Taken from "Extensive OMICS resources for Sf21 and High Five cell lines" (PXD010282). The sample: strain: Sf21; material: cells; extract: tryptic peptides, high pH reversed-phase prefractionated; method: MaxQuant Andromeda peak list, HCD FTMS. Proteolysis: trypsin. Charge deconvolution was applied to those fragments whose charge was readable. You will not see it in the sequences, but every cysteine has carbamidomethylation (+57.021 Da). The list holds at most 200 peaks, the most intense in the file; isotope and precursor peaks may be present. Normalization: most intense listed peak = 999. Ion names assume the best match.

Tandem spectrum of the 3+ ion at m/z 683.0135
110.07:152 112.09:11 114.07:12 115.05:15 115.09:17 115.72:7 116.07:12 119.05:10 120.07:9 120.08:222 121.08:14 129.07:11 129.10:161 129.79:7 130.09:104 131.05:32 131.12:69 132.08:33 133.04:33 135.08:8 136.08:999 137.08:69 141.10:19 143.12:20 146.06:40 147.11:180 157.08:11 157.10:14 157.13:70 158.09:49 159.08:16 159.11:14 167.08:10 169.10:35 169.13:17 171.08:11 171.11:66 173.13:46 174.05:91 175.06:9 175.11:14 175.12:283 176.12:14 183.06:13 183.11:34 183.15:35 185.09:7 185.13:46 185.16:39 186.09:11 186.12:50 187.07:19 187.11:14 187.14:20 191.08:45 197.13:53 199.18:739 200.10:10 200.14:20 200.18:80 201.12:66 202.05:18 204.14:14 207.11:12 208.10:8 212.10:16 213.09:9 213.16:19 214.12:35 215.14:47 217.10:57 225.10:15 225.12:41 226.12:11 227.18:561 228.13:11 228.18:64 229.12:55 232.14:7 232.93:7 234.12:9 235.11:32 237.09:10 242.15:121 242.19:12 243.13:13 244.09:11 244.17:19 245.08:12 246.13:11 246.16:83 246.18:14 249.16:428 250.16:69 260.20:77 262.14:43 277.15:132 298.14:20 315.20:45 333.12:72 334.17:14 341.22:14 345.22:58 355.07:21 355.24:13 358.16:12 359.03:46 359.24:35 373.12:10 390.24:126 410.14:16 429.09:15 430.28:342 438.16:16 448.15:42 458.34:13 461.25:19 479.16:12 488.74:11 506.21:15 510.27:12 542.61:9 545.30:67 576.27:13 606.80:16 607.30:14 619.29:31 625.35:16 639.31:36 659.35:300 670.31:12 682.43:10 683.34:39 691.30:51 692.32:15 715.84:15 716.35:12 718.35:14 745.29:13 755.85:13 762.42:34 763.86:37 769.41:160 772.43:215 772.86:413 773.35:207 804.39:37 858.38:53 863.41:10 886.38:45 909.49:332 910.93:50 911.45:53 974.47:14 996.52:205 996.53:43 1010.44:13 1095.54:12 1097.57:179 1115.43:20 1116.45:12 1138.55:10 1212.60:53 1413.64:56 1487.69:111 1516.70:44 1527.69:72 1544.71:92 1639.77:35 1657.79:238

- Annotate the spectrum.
  imm. H = 110.07; imm. R-NH3 = 112.09; internal-GG = 115.05; imm. Y = 136.08; imm. Y 13C = 137.08; internal-LG-CO = 143.12; internal-AL-CO = 157.13; y1-NH3 = 158.09; internal-DA-CO = 159.08; internal-LG = 171.11; y1 = 175.12; y1 13C = 176.12; internal-AL = 185.13; internal-DA = 187.07; a2 = 199.18; internal-LN-CO = 200.14; a2 13C = 200.18; internal-SH = 225.10; b2 = 227.18; internal-LN = 228.13; b2 13C = 228.18; y2 = 246.16; internal-LY-CO = 249.16; internal-LY-CO 13C = 250.16; internal-LY = 277.15; internal-GGW(+31.99) = 333.12; internal-YLG = 334.17; y3 = 359.24; b3 = 390.24; y4 = 430.28; internal-GGW(+31.99)D = 448.15; y5 = 545.30; y11 2+ = 606.80; y6 = 659.35; y12 2+ = 715.84; y14-H2O 2+ = 763.86; y7 = 772.43; y14 2+ = 772.86; y8 = 909.49; y16 2+ = 910.93; y9 = 996.52; y10 = 1097.57; b10 = 1138.55; y11 = 1212.60; y12-NH3 = 1413.64; y13 = 1487.69; y14-NH3 = 1527.69; y14 = 1544.71; y15 = 1657.79

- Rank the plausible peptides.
  LLYLGGW(+31.99)DTSHLNDALAR (90%)

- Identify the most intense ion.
  The peak at m/z 136.08 belongs to imm. Y, i.e. the immonium ion of tyrosine.

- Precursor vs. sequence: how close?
  Taking 683.0130 as the calculated m/z, the error equals +0.8 ppm.